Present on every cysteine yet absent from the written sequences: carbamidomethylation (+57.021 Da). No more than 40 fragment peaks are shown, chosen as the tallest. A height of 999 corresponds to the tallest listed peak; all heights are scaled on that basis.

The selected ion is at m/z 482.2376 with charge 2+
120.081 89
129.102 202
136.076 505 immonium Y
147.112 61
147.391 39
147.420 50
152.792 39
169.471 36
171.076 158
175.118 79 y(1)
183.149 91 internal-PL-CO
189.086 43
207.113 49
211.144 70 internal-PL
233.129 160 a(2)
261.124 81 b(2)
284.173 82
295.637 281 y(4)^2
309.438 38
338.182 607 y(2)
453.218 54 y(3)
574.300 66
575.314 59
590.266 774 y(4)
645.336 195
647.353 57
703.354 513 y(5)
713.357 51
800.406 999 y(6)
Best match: YPLHDYR
Reliability: 99%
Mods: none
Chemical formula: C45H62N12O12
Theoretical neutral mass: 962.4610 Da
Error: -0.4 ppm
Observed mass: 962.461 Da

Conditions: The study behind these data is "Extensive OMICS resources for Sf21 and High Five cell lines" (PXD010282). Species listed for the study: Spodoptera frugiperda and Trichoplusia ni. Sample details: strain: High Five; material: cells; extract: tryptic peptides, high pH reversed-phase prefractionated; method: MaxQuant Andromeda peak list, HCD FTMS. The sample was digested using trypsin. Charge deconvolution was applied to those fragments whose charge was readable.